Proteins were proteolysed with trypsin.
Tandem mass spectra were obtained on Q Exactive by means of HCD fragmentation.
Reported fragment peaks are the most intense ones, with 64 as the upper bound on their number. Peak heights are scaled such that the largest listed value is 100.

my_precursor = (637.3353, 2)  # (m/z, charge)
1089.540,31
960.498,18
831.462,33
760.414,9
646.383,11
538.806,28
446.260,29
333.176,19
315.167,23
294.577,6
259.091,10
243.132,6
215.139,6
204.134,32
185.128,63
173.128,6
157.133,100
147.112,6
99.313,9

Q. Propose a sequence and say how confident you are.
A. ALEEANSIIEGK
Chance of being right: 0.99
Runners-up: none

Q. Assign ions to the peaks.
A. y1 (147.112) | y2 (204.134) | y3 (333.176) | y4 (446.260) | y6 (646.383) | y7 (760.414) | y8 (831.462) | y9 (960.498) | y10 (1089.540) | b2 (185.128) | y3-18 (315.167) | a2 (157.133) | int. LE-28 (215.139) | int. LE (243.132) | int. EE (259.091)

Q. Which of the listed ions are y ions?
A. y1, y2, y3, y4, y6, y7, y8, y9 and y10.